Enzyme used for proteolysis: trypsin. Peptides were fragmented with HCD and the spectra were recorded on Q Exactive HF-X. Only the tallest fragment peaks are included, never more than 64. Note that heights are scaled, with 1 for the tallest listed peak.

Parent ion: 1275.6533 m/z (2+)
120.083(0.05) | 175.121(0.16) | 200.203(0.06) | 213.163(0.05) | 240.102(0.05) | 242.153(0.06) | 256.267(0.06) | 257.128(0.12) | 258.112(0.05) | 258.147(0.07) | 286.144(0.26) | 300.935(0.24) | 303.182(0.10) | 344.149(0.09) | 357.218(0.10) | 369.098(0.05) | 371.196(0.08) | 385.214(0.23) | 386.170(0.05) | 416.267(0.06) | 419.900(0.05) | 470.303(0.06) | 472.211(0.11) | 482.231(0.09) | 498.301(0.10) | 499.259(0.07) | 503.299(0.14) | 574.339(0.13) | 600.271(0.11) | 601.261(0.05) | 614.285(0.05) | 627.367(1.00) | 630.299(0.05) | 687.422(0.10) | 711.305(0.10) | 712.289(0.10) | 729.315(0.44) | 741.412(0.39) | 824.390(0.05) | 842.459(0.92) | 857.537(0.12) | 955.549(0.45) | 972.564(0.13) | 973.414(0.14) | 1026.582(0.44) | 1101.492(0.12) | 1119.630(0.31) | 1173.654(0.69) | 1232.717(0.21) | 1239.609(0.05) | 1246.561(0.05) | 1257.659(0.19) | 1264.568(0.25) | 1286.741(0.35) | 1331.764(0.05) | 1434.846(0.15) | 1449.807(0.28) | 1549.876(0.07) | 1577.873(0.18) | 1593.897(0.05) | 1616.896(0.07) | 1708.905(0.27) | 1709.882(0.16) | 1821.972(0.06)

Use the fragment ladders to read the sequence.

Precursor m/z = 1275.6533, charge = 2+, neutral mass = 2549.292 Da.

y series, reading in from the C-terminus, initial value water plus a proton (19.018):
y1 175.121: +156.103 = R
y2 303.182: +128.061 = Q
y3 416.267: +113.085 = L/I
y5 627.367: +211.100 = possibly N + P
y6 741.412: +114.045 = N
y7 842.459: +101.047 = T
y8 955.549: +113.090 = L/I
y9 1026.582: +71.033 = A
y10 1173.654: +147.072 = F
y11 1286.741: +113.087 = L/I
y12 1449.807: +163.066 = Y
y13 1577.873: +128.066 = Q
y14 1708.905: +131.032 = M
From the last y ion up to MH+: 841.39 = a stretch of undetermined residues

Start at 1.007 (a proton) and follow the b series from the N-terminus:
b? 344.149: +343.142 = a stretch of undetermined residues
b? 472.211: +128.062 = Q
b? 600.271: +128.060 = Q
b? 729.315: +129.044 = E
b? 1264.568: +535.253 = a stretch of undetermined residues

Given the precursor mass, the b ion at 729.315 and the y ion at 1708.905 break bonds that are 113.09 apart: L/I

Reading, N- to C-terminus: <343.142>QQELMQYLFALTN<211.100>LQR (unresolved stretches are given as masses). Mass does not tell L from I, so L stands for either.

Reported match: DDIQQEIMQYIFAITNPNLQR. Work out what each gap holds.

343.142 Da is DDI, whose residues add up to 343.138.
211.100 Da is PN, whose residues add up to 211.096.
Total: 2549.258 Da calculated, 2549.292 Da from the precursor.

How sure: 99%
Matched peaks: 627.367 [y5+], 842.459 [y7+], 1173.654 [y10+], 955.549 [y8+], 1026.582 [y9+], 729.315 [b6+], 741.412 [y6+], 1286.741 [y11+], 1449.807 [y12+], 1708.905 [y14+], 1264.568 [b10+], 1577.873 [y13+], 175.121 [y1+], 257.128 [int QQ], 600.271 [b5+], 472.211 [b4+], 712.289 [b6-NH3+], 303.182 [y2+], 711.305 [b6-H2O+], 344.149 [b3+], 371.196 [int QEI], 499.259 [int IQQE], 416.267 [y3+], 242.153 [int IQ], 824.390 [b7-H2O+], 386.170 [int QQE], 120.083 [imm. F], 258.112 [int QE], 1246.561 [b10-H2O+], 240.102 [int QE-H2O]